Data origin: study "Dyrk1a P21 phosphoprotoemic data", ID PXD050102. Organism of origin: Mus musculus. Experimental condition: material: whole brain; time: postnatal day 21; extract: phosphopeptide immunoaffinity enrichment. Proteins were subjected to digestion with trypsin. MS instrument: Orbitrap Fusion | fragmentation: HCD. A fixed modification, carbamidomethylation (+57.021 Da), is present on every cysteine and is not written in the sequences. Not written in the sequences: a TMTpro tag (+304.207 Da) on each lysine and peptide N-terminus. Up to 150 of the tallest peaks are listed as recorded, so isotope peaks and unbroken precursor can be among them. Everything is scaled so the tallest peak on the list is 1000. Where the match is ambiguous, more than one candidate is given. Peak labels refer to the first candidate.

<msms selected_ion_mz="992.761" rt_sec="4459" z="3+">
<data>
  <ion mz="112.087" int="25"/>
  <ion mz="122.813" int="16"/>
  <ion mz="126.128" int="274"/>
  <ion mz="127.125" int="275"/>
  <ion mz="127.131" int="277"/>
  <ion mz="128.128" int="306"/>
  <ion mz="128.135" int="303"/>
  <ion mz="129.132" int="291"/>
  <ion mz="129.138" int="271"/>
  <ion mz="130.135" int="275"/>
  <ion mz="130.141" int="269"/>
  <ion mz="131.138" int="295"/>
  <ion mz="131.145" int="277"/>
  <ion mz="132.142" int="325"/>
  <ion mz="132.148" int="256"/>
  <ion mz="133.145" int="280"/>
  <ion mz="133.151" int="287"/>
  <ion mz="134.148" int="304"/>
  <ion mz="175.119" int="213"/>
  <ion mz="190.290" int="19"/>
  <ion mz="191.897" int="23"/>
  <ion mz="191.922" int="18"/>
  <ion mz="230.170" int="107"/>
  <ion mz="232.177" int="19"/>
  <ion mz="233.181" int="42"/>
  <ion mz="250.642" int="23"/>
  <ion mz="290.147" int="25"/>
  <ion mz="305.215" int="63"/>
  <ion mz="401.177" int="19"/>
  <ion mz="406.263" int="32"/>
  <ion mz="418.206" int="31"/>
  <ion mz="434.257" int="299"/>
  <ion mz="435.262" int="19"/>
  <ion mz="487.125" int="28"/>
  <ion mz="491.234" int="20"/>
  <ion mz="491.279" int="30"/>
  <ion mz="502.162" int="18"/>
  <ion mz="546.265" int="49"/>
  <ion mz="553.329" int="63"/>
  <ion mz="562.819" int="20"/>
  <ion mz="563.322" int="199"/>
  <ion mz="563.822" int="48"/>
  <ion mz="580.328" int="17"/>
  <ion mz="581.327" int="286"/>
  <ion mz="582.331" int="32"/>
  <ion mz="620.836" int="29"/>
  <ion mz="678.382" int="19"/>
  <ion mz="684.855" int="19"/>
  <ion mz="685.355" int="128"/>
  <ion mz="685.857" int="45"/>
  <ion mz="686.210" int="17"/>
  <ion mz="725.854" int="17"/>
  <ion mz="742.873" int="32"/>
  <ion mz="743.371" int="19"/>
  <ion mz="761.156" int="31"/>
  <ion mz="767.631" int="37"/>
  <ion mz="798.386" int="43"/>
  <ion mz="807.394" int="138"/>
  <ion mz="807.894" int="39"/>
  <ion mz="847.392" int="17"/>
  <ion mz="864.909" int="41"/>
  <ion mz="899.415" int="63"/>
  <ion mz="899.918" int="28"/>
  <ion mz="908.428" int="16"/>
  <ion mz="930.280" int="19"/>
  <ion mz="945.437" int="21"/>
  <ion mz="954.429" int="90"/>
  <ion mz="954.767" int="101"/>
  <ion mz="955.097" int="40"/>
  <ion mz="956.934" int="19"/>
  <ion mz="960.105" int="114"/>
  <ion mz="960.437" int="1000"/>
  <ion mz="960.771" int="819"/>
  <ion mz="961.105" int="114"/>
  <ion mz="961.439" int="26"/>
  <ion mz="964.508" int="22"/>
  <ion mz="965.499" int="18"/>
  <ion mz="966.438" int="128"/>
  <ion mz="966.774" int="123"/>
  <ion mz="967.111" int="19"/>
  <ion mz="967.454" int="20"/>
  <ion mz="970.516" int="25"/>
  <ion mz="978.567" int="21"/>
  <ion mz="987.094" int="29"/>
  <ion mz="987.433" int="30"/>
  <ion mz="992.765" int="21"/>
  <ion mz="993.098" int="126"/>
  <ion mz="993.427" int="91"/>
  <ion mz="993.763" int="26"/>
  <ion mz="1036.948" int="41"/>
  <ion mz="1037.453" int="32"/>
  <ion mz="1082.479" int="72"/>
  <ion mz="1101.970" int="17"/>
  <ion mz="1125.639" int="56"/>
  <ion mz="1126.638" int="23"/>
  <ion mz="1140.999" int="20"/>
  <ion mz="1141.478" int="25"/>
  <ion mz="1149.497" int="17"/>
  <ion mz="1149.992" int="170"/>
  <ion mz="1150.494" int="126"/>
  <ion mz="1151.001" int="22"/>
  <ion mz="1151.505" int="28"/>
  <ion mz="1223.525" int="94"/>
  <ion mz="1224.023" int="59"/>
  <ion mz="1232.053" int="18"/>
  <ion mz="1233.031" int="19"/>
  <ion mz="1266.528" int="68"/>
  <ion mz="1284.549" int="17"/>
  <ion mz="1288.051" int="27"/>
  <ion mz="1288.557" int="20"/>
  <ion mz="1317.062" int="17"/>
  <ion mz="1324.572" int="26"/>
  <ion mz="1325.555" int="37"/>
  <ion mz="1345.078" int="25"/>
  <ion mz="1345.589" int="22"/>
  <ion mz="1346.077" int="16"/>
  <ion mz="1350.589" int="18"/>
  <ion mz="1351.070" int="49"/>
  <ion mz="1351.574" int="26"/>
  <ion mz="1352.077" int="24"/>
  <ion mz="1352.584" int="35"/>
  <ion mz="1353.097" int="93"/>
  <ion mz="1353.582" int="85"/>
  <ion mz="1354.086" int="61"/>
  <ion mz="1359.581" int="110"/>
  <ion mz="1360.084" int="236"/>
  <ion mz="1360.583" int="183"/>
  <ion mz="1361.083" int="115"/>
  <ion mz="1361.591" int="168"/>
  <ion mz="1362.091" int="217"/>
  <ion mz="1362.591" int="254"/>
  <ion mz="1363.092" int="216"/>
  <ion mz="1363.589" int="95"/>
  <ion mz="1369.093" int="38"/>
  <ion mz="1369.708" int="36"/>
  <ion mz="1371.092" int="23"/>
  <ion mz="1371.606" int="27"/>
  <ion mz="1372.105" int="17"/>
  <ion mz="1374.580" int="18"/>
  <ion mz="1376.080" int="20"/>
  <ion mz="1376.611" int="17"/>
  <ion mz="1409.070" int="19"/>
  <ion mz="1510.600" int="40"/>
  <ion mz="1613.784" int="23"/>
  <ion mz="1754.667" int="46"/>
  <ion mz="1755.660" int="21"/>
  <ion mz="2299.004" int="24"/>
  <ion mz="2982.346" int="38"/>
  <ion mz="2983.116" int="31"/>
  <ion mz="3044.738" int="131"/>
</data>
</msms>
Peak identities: 132.142 reporter, 128.128 reporter, 134.148 reporter, 128.135 reporter, 131.138 reporter, 129.132 reporter, 133.151 reporter, 133.145 reporter, 127.131 reporter, 131.145 reporter, 127.125 reporter, 130.135 reporter, 126.128 reporter, 129.138 reporter, 130.141 reporter, 132.148 reporter, 175.119 y1+, 563.322 y6++, 1149.992 y16-H3PO4++, 807.394 y10++, 685.355 y8++, 1150.494 y16-H3PO4++ isotope, 960.105 prec-H3PO4+++, 1223.525 y17-H3PO4++, 305.215 cleaved tag, 899.415 y12-H3PO4++, 1224.023 y17-H3PO4++ isotope, 1125.639 y6+, 546.265 y4+, 563.822 y6++ isotope, 685.857 y8++ isotope, 798.386 y10-H2O++, 864.909 y11++, 1036.948 y14-H3PO4++, 807.894 y10++ isotope, 1369.708 y8+, 742.873 y9++, 1037.453 y14-H3PO4++ isotope, 418.206 y3+, 987.433 prec-NH3+++ isotope, 987.094 prec-NH3+++, 620.836 y7++, 899.918 y12-H3PO4++ isotope, 1151.505 y16-H3PO4++ 3rd isotope, 112.087 Imm-R-NH3, 290.147 y2+, 1126.638 y6+ isotope, 1613.784 y10+, 1151.001 y16-H3PO4++ 2nd isotope, 978.567 y5+, 992.765 prec+++, 956.934 y13-H3PO4++, 401.177 y3-NH3+, 743.371 y9++ isotope, 502.162 internal-PECD
Proposed sequence: QFPECDS[Phospho]DEDEDFKQQDR - secure
Modifications: phosphorylation on S7
Monoisotopic mass: 2975.2778 Da
Bond coverage: 11 of 17
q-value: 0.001
Neutral mass: 2975.261 Da
Specificity: one end was not made by the enzyme
Order not shown by the fragments: Q1-S7